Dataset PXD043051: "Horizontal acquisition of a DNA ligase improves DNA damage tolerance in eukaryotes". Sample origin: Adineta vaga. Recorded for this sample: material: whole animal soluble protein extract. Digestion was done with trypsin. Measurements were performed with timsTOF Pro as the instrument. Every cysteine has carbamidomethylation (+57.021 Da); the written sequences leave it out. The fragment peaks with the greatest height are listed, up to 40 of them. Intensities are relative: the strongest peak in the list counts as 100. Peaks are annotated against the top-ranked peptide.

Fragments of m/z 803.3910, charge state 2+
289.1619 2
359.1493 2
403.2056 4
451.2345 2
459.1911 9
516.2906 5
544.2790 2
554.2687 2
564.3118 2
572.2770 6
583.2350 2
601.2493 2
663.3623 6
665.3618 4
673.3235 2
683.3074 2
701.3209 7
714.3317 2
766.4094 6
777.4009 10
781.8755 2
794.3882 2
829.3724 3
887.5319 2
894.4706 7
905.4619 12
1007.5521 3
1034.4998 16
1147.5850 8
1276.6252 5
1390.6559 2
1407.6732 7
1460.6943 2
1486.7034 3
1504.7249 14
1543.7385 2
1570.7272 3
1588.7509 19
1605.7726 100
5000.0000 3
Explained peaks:
y2 +NR 289.1619
y3 +N 403.2056
y4 +L 516.2906
y5 +F 663.3623
y6 +N 777.4009
y7 +Q 905.4619
y8 +E 1034.4998
y9 +L 1147.5850
y10 +E 1276.6252
y11 +M 1407.6732
y12 +P 1504.7249
b4 459.1911
b5 +L 572.2770
b6 +E 701.3209
b7 +Q 829.3724
y11-NH3 1390.6559
y12-H2O 1486.7034
b5-H2O 554.2687
b6-H2O 683.3074
a5 544.2790
a6 673.3235
precursor-H2O^2 794.3882
precursor 1605.7726
Peptide candidates:
1. TPMELEQNFLNNR (99%)
PTMs: none
Chemical formula: C68H108N20O23S
Theoretical neutral mass: 1604.7617 Da
Precursor error: +3.6 ppm
Intensity explained: 79%
Bond coverage: 11 of 12
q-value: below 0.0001
Observed mass: 1604.767 Da